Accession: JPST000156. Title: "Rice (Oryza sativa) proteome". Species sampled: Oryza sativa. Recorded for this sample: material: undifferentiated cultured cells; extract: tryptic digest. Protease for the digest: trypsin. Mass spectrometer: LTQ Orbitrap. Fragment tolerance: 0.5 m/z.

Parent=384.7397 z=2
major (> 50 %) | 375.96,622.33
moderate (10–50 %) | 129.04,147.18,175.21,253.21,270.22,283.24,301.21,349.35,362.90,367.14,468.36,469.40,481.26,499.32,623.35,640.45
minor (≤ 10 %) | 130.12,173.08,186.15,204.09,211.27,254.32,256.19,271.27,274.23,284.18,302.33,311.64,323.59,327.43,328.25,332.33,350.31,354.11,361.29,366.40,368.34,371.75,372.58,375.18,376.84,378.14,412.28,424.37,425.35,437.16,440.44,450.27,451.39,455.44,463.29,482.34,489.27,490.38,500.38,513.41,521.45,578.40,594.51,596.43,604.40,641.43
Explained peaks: y1-H2O = 129.04 | y1 = 147.18 | y2-H2O = 186.15 | y2 = 204.09 | b2-NH3 = 253.21 | b2 = 270.22 | y3-H2O or b5++ = 283.24 | y3 = 301.21 | b3-H2O = 349.35 | b3 = 367.14 | parent-H2O++ = 375.96 | b4-H2O = 450.27 | b4 = 468.36 | b4 iso1 = 469.40 | y5-H2O = 481.26 | y5 = 499.32 | y5 iso1 = 500.38 | b6-H2O = 604.40 | b6 = 622.33 | b6 iso1 = 623.35
Candidates:
1) LRPTPGK [firm, 99%]
Modifications: none; Molecular formula: C34H61N11O9; Calculated mass: 767.4654 Da; Error: -0.7 ppm; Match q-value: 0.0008; Order taken from the database: L1-R2